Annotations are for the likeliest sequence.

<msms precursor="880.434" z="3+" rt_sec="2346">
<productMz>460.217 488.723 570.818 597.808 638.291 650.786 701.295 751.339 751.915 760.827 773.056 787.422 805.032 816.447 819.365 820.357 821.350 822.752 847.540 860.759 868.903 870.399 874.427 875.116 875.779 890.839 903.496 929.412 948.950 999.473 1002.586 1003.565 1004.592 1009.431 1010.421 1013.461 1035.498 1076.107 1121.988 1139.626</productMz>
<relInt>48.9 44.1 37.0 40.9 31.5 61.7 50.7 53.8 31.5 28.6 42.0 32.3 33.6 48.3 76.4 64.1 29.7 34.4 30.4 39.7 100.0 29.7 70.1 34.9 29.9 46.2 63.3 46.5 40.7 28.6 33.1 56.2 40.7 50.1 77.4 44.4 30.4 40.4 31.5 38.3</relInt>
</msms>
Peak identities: 903.496: y9 | 1002.586: y10 | 1139.626: y11 | 787.422: y15(2+) | 1009.431: b8 | 650.786: b11(2+) | 701.295: b12(2+) | 819.365: b14(2+) | 868.903: b15(2+) | 1013.461: b18(2+) | 874.427: prec-H2O(3+)
Leading candidate: C(cam)TYRPAMEGPHTVHVAFAGAPITR (prob. 90%)
Calculated mass: 2638.2897 Da | Explained intensity: 35% | Organism: Homo sapiens | Observed mass: 2638.280 Da | Residues whose order the peaks leave open: C1-E8, P10-H11, A16-A18, G19-R24

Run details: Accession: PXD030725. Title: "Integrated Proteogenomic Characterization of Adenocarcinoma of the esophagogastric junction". The origin of the sample is Homo sapiens. Experimental condition: material: esophagogastric junction tissue. Protease for the digest: trypsin. Data were collected on autoflex.